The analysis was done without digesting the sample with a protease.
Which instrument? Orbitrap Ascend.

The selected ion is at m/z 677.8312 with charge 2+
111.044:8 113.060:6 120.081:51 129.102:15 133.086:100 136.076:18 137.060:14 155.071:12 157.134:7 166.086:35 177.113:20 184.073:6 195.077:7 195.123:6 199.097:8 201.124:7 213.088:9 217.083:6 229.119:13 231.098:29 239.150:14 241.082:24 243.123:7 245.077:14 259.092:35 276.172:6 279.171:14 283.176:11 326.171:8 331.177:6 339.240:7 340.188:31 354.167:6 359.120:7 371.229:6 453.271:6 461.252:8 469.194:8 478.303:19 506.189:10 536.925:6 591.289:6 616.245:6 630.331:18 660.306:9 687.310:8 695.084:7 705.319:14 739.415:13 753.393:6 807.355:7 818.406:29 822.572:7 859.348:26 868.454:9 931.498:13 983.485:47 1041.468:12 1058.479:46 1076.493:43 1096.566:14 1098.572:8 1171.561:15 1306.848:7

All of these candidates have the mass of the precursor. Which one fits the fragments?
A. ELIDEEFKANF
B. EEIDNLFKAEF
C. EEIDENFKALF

Answer: C (EEIDENFKALF). Match counts for b and y ions: 1 for A, 5 for B and 10 for C.

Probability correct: 99%
Matched peaks: {"F immonium": 120.081, "y8+": 983.485, "b9-H2O+": 1058.479, "b9+": 1076.493, "y1+": 166.086, "b2+": 259.092, "a2+": 231.098, "b7-H2O+": 859.348, "b2-H2O+": 241.082, "y4+": 478.303, "b10-H2O+": 1171.561, "y2+": 279.171, "y9+": 1096.566, "internal DE": 245.077, "internal ID": 229.119, "y6+": 739.415, "internal DENF": 506.189, "y7+": 868.454, "b4-H2O+": 469.194, "internal NFKA": 461.252, "internal ID-CO": 201.124, "internal DEN": 359.120, "internal FK": 276.172, "b3-H2O+": 354.167, "b5+": 616.245, "internal DE-CO": 217.083}